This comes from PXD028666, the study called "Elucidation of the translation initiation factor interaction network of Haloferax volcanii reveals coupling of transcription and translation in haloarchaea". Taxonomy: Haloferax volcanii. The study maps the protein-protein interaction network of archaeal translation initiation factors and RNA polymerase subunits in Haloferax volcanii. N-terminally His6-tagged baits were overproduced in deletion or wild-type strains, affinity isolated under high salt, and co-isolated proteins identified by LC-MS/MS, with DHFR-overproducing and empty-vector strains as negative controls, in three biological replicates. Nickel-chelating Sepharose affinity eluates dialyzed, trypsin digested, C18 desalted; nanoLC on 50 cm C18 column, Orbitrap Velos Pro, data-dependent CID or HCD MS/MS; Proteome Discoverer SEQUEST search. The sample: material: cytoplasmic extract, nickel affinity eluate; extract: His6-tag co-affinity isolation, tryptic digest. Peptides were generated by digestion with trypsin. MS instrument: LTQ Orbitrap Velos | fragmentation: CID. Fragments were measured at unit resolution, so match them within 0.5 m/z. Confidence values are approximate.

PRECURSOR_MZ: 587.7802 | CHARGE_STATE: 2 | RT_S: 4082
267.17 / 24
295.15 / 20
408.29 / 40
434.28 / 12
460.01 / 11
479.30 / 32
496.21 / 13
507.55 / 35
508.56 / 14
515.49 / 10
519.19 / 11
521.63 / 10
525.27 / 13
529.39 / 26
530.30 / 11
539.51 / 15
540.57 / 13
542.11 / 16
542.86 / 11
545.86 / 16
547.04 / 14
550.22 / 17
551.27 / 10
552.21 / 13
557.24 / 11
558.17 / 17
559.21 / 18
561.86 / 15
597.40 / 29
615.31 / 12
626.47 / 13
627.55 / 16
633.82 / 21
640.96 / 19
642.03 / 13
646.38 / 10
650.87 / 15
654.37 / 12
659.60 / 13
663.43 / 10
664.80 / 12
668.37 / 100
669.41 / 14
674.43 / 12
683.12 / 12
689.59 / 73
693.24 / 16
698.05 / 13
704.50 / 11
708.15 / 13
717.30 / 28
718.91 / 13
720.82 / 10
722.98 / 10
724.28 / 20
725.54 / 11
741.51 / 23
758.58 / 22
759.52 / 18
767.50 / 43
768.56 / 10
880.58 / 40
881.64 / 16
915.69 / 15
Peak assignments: 434.28 [y4]; 597.40 [y5 +Y]; 668.37 [y6 +A]; 767.50 [y7 +V]; 880.58 [y8 +L]; 295.15 [b2 +MY]; 408.29 [b3 +L]; 507.55 [b4 +V]; 741.51 [b6 +AY]; 267.17 [a2]; 479.30 [a4]; 508.56 [b4 M+1]; 669.41 [y6 M+1]; 768.56 [y7 M+1]; 881.64 [y8 M+1]
Interpretation: MYLVAYDGSR 99%
Mods: none
Calculated mass: 1173.5488 Da
Backbone bonds with an ion: 5 of 9
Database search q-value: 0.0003
Protein: Universal stress protein (JK351_10175, A0A8T5CDK5)
Location: 1-10
Protein's organism: Haloferax volcanii